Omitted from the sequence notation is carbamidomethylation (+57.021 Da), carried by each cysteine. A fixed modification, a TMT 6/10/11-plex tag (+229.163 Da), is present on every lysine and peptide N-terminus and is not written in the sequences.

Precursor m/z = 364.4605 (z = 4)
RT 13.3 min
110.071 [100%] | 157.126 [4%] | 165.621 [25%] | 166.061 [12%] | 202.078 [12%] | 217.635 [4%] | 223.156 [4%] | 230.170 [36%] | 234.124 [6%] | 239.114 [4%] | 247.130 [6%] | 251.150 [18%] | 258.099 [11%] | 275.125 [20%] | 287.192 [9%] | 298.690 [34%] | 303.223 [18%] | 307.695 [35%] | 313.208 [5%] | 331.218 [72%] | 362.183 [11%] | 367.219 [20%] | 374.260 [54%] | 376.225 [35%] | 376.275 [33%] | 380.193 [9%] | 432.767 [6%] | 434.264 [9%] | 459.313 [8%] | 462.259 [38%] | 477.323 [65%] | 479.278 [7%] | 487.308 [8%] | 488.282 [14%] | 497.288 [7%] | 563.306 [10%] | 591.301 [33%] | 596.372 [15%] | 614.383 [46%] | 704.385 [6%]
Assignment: TMEIHHTK
Estimated probability: 99%
Theoretical neutral mass: 1453.8117 Da | Explained intensity: 82% | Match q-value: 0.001
What each peak is: y1 = 376.275, y2 = 477.323, y3 = 614.383, y3^2+ = 307.695, y4^2+ = 376.225, y4^3+ = 251.150, y5^2+ = 432.767, y6^2+ = 497.288, b1 = 331.218, b2 = 462.259, b3 = 591.301, b4 = 704.385, y2-H2O = 459.313, y3-H2O = 596.372, y3-H2O^2+ = 298.690, y4-H2O^2+ = 367.219, y6-H2O^2+ = 488.282, a1 = 303.223, a2 = 434.264, a3 = 563.306, int. HT = 239.114, int. HH-CO = 247.130, int. HH = 275.125, int. EIH-H2O = 362.183, int. EIH = 380.193, immonium H = 110.071, tag ion = 230.170

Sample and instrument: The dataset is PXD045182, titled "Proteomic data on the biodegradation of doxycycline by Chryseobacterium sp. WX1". The sample under study is from Chryseobacterium sp. P567. Conditions of this sample: strain: WX1; material: cells; time: 24 h; medium: doxycycline degradation medium. The protease used was trypsin. Instrument used: Orbitrap Exploris 480. Fragmentation used: HCD.